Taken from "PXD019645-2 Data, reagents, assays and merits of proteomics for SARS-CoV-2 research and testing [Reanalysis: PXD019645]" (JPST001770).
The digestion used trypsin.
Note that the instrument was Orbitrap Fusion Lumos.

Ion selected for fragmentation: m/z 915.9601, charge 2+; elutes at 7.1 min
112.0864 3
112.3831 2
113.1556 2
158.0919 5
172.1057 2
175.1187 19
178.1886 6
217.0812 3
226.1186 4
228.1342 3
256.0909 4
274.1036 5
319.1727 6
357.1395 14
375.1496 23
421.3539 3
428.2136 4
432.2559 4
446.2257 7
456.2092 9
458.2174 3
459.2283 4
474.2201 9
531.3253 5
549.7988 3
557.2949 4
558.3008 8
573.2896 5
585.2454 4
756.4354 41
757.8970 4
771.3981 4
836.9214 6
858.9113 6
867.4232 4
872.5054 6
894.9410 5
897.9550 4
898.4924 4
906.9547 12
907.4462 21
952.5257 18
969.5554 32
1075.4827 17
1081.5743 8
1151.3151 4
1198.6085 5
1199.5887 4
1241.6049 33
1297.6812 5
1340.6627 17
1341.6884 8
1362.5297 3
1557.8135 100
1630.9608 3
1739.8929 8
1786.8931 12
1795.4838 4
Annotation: 175.1187 y1 | 319.1727 y3 | 432.2559 y4 | 531.3253 y5 | 756.4354 y7 | 969.5554 y9 | 549.7988 y10++ | 1557.8135 y14 | 836.9214 y15++ | 274.1036 b3 | 375.1496 b4 | 474.2201 b5 | 573.2896 b6 | 1075.4827 b10 | 158.0919 y1-NH3 | 952.5257 y9-NH3 | 1081.5743 y10-NH3 | 1241.6049 y11-NH3 | 1340.6627 y12-NH3 | 256.0909 b3-H2O | 357.1395 b4-H2O | 456.2092 b5-H2O | 446.2257 a5 | 906.9547 parent-H2O++ | 907.4462 parent-NH3++ | 217.0812 internal DT | 226.1186 internal PQ | 228.1342 internal QV | 112.0864 imm R-NH3
Peptide: ASDTVVC[Carbamidomethyl]EGRPQVLSGR
Est. probability: 99%
Mods: carbamidomethylation on C7; Chemical formula: C74H127N25O27S; Precursor error: +0.1 ppm; Intensity explained: 76%; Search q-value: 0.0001; Precursor neutral mass: 1829.906 Da; Order taken from the database: A1-S2, G9-R10, P11-Q12, S15-G16